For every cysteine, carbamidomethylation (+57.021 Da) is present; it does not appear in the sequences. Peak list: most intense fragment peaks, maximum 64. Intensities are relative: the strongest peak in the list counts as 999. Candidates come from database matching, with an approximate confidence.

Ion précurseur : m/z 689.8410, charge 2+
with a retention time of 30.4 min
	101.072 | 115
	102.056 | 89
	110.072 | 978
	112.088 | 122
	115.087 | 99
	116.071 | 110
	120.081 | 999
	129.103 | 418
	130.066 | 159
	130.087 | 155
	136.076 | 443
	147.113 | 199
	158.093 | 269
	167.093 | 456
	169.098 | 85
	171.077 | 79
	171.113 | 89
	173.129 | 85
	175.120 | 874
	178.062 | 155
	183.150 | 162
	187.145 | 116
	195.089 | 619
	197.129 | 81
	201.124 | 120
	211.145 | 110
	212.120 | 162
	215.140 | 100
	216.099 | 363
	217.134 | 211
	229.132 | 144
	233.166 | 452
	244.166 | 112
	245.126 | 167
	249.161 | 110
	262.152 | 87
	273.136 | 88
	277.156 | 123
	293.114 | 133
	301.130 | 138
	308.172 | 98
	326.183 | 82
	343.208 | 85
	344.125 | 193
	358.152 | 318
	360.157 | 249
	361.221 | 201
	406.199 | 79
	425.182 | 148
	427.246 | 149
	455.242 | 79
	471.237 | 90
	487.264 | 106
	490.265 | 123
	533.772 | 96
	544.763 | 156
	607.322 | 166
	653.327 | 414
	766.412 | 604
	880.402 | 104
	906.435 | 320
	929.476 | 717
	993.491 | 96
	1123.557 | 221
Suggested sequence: LPFDPSDTYPAR - 0.90
Modifications: none
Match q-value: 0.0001
From protein: Serpin family A member 3 (SERPINA3, H0WD53)
Protein positions: 218-229
Protein's organism: Cavia porcellus
Measured neutral mass: 1377.667 Da
Peak assignments:
* 112.088 = Imm-R-NH3
* 120.081 = Imm-F
* 136.076 = Imm-Y
* 158.093 = y(1)-NH3
* 175.120 = y(1)
* 183.150 = a(2)
* 211.145 = b(2)
* 229.132 = y(2)-NH3
* 326.183 = y(3)-NH3
* 343.208 = y(3)
* 360.157 = PFD internal
* 607.322 = y(5)
* 906.435 = y(8)

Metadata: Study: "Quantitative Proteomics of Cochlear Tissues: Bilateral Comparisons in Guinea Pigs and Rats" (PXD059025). Species in the dataset: Rattus norvegicus and Cavia porcellus. Sample conditions: run type: fraction series; material: cochlea (whole tissue); health: healthy; extract: SDS-PAGE in-gel trypsin digest; fraction: gel slice 4. Proteins were proteolysed with trypsin. Setup: Q Exactive, HCD.